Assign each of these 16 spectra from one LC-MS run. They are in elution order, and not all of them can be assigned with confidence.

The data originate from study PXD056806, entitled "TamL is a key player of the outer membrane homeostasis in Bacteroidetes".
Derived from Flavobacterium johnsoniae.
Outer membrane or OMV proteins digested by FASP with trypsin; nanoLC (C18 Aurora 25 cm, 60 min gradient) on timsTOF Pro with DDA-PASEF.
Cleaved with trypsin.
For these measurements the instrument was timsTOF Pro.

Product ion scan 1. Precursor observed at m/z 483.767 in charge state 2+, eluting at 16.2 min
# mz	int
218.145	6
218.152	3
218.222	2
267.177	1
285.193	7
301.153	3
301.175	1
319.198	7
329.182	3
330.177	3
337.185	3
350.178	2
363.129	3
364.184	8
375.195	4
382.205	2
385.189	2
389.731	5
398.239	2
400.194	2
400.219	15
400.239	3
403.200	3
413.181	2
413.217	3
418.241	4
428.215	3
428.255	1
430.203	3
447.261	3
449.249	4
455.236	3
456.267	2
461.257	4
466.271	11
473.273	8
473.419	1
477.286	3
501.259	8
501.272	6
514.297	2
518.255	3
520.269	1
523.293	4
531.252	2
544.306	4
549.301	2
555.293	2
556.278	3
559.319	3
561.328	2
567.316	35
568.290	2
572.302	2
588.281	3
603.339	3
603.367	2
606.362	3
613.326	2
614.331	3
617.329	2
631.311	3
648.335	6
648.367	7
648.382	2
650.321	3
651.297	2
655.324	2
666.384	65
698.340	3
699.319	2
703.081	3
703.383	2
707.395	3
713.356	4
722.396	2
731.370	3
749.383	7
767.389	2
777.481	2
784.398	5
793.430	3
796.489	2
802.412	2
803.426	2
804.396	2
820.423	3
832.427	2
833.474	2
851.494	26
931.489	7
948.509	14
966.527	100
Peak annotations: -
Call: unidentified

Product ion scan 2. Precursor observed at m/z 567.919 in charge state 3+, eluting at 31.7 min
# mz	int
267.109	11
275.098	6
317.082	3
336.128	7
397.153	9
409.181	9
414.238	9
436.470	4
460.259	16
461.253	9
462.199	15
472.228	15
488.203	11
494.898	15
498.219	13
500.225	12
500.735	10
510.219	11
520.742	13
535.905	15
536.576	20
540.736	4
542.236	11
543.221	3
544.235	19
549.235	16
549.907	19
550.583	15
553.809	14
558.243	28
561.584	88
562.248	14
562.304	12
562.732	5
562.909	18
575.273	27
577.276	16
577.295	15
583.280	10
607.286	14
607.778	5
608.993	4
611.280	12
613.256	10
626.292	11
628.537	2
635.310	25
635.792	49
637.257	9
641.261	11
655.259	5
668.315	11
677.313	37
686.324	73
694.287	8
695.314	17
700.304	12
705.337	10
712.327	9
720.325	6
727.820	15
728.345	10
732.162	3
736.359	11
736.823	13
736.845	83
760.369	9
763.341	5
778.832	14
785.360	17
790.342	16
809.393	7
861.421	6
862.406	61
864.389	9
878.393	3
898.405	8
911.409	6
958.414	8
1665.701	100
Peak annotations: -
Call: not identified

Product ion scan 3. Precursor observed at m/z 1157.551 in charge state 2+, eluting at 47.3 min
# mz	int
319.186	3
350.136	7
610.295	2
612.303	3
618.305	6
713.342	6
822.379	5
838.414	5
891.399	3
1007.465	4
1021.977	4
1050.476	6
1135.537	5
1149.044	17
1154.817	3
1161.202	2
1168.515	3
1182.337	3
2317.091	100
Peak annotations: -
Call: not identified

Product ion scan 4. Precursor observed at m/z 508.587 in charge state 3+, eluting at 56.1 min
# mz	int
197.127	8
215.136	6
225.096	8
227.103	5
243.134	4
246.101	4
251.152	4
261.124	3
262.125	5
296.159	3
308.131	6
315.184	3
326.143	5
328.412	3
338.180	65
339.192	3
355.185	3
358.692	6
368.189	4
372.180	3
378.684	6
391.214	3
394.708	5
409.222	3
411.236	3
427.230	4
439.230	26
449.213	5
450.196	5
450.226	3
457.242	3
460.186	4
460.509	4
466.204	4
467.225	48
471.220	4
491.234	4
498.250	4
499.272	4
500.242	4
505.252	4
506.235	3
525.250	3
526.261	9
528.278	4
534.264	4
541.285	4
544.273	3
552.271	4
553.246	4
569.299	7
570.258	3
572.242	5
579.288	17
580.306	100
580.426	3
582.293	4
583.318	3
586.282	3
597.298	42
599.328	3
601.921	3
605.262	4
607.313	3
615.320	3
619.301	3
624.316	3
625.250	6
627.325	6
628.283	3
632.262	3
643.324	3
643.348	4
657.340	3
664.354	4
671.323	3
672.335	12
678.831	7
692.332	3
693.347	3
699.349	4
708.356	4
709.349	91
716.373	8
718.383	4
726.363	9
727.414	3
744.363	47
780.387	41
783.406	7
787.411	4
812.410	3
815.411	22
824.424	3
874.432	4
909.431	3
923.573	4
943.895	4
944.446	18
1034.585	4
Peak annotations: -
Call: unknown

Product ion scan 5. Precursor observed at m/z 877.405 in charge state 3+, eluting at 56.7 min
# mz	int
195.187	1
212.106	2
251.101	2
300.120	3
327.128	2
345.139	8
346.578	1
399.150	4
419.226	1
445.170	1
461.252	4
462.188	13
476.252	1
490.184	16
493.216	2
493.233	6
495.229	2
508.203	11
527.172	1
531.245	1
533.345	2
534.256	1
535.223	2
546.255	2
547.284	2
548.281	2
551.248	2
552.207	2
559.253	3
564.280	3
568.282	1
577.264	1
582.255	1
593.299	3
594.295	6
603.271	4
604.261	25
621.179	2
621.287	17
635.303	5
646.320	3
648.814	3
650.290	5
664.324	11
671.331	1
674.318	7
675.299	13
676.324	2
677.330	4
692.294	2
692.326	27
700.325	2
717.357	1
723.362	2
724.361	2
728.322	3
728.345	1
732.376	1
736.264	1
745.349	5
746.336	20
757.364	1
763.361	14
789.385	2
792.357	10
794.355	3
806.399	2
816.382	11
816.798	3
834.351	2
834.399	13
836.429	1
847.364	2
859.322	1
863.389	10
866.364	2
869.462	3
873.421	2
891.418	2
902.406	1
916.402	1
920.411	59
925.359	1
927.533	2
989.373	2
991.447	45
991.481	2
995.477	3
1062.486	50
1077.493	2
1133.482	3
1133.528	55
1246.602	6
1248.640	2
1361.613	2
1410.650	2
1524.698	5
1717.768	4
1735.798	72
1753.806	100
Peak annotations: -
Call: unknown

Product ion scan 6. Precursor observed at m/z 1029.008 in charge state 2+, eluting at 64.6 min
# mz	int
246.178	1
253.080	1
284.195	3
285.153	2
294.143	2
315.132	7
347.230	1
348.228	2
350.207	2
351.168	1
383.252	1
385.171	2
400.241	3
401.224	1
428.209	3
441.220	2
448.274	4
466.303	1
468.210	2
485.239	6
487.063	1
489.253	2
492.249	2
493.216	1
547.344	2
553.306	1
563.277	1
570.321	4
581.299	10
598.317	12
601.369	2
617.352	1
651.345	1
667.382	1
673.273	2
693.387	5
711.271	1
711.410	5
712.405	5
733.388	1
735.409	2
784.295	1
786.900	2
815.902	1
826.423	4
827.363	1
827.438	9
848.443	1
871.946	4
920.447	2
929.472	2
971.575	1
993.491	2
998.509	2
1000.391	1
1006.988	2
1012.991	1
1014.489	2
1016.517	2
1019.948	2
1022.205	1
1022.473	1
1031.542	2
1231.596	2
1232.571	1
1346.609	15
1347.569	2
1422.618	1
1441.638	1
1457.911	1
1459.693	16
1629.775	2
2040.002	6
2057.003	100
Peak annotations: -
Call: none found

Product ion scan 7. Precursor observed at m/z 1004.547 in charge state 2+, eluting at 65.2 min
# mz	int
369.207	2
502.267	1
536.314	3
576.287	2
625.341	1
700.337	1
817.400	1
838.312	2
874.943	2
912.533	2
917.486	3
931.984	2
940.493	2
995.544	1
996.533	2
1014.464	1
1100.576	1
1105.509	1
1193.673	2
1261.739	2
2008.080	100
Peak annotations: 502.267 -> b(5), 536.314 -> y(4), 700.337 -> b(7)-18, 817.400 -> b(8), 874.943 -> b(16)(2+), 995.544 -> parent-18(2+), 2008.080 -> parent
Call: MSVALDTVKVENGKFEIK
Certainty: 60%

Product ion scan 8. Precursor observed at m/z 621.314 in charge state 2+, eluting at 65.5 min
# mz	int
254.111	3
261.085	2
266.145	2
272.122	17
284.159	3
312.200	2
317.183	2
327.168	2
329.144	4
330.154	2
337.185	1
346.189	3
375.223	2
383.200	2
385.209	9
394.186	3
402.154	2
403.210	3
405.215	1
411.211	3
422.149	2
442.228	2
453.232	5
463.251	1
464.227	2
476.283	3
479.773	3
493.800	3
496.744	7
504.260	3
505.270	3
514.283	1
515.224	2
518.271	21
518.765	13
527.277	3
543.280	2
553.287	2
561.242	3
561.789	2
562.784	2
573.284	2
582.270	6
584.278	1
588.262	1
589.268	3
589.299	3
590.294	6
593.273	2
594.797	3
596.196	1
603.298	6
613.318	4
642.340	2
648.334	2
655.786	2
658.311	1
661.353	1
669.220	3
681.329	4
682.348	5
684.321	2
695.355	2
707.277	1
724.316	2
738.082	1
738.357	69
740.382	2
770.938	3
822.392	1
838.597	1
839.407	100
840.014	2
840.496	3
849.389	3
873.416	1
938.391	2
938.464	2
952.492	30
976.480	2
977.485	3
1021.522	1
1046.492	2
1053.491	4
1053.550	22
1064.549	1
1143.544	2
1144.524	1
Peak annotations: -
Call: no reliable match

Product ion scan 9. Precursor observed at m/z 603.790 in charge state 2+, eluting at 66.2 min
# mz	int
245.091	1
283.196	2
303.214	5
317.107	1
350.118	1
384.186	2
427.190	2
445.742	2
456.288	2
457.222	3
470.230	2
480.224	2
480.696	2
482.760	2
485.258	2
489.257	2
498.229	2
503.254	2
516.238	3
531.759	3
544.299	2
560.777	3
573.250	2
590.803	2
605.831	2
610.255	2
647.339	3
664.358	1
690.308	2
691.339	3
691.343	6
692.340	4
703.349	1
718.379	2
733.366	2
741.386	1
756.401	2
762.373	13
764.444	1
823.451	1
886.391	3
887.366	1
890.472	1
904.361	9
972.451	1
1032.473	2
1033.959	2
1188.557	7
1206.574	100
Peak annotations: 498.229 -> b(4)-18, 503.254 -> y(4), 516.238 -> b(4), 691.339 -> y(6), 886.391 -> b(8)-18, 1032.473 -> b(9), 1206.574 -> parent
Call: DWITSTEAQR
Certainty: 30%

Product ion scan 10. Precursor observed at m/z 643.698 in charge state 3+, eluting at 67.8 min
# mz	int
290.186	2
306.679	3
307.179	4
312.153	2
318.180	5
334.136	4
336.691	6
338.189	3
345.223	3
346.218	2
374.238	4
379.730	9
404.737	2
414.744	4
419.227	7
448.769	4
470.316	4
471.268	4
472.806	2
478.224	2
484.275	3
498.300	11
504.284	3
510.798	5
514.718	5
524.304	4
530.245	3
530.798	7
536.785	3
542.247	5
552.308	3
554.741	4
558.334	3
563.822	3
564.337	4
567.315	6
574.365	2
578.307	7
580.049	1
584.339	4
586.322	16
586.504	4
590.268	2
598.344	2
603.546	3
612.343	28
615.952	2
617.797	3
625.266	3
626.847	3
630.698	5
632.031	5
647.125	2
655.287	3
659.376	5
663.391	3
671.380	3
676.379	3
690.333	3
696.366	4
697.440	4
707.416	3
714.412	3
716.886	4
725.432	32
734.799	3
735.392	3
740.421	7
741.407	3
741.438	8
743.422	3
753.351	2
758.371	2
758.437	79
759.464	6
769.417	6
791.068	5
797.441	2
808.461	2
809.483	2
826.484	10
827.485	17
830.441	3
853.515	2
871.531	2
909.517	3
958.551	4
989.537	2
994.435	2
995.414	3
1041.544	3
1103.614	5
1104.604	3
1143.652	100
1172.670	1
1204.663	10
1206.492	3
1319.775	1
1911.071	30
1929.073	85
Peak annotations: -
Call: no peptide assigned

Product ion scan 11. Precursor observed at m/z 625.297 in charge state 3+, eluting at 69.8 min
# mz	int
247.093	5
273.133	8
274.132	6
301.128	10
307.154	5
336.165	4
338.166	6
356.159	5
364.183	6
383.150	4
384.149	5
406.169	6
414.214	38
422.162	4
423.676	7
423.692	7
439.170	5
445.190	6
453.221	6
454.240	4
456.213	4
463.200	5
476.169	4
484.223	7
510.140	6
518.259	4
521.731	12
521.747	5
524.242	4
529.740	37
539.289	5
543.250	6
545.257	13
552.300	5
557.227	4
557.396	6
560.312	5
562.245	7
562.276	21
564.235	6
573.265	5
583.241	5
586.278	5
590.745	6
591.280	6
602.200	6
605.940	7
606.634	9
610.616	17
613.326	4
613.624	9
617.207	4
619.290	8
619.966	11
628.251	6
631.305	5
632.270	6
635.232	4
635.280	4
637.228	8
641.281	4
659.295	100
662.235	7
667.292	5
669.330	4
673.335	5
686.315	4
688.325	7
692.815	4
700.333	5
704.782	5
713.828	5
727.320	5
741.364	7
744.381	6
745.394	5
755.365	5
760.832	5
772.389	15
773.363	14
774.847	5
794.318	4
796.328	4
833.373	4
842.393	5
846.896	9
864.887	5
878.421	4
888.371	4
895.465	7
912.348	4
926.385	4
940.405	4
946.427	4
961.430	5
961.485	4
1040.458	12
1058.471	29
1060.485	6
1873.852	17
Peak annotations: -
Call: none found

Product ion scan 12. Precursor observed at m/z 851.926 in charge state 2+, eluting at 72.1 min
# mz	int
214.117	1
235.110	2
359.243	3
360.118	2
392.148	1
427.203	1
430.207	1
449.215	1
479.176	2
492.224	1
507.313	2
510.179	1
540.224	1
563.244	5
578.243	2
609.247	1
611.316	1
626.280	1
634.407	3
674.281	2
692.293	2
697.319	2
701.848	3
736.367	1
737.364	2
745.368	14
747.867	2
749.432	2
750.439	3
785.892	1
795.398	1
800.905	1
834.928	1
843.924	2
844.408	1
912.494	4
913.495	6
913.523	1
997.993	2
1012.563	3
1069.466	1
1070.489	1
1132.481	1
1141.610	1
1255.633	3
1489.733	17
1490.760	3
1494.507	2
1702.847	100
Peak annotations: -
Call: not identified

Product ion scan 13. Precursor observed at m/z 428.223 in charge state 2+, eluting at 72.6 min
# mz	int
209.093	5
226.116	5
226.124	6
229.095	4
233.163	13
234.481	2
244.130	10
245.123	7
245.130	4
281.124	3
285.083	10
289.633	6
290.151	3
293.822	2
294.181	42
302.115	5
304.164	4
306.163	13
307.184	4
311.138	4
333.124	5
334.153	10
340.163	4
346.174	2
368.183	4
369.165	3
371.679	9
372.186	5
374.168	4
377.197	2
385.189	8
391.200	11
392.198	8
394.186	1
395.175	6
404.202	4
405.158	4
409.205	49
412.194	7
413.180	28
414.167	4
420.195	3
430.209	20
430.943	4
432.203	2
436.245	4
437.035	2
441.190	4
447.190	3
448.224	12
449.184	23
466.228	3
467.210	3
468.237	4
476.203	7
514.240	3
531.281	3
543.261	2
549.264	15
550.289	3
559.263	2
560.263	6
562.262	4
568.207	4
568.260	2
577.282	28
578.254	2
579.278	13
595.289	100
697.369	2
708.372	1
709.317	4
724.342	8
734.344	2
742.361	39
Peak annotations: -
Call: no reliable match

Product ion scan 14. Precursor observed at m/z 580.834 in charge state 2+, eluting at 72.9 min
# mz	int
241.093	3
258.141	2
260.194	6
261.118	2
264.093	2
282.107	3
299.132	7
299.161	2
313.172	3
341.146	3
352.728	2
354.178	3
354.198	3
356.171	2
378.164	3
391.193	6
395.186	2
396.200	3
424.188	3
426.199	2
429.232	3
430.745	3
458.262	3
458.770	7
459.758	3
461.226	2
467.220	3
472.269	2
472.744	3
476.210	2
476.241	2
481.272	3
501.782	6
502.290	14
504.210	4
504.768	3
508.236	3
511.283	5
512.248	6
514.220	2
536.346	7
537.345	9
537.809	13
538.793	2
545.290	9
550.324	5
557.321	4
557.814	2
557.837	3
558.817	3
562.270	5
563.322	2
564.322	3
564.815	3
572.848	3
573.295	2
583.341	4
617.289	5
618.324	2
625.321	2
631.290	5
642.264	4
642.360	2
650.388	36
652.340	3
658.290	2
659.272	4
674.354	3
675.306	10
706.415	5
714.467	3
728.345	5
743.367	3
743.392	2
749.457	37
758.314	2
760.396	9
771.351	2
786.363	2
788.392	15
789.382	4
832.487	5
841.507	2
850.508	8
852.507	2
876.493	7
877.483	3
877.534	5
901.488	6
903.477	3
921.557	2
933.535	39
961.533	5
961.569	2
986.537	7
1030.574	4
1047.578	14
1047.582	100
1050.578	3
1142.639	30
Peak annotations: -
Call: none found

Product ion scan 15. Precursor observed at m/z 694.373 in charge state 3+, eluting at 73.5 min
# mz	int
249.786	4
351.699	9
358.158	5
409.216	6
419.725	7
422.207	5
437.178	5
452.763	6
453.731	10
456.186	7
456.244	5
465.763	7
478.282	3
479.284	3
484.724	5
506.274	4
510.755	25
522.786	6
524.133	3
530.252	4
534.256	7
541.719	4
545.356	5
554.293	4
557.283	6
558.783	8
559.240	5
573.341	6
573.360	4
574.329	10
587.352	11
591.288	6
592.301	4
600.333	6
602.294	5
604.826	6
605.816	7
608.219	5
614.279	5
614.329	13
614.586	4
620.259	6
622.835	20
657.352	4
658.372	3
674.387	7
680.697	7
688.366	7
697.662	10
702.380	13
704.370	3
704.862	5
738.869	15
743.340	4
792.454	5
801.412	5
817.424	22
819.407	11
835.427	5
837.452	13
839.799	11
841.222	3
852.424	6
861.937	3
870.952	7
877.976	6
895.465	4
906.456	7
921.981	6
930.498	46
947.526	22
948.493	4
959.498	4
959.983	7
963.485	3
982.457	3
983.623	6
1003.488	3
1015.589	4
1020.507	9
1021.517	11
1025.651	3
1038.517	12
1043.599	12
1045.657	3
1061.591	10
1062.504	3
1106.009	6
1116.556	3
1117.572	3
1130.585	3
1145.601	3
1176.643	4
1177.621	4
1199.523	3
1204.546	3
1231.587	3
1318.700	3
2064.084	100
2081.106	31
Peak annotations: -
Call: unidentified

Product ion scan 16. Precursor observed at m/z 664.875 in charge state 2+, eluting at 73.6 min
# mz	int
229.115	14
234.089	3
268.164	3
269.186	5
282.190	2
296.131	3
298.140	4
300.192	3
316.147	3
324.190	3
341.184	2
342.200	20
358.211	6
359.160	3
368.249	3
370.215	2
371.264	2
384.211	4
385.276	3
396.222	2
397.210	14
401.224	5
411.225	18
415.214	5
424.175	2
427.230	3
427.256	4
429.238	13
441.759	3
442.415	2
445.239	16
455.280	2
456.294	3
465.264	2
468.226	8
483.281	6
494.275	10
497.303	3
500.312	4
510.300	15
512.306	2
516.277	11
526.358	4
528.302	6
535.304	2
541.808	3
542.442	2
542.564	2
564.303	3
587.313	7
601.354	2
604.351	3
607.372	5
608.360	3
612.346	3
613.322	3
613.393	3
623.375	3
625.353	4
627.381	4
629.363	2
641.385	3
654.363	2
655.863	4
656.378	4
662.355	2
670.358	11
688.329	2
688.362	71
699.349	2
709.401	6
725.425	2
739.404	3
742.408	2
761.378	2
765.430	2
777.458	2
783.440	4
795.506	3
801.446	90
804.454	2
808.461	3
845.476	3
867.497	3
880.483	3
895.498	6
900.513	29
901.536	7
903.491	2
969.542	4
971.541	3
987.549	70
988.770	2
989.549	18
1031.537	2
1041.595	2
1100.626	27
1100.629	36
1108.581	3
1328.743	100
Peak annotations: -
Call: unassigned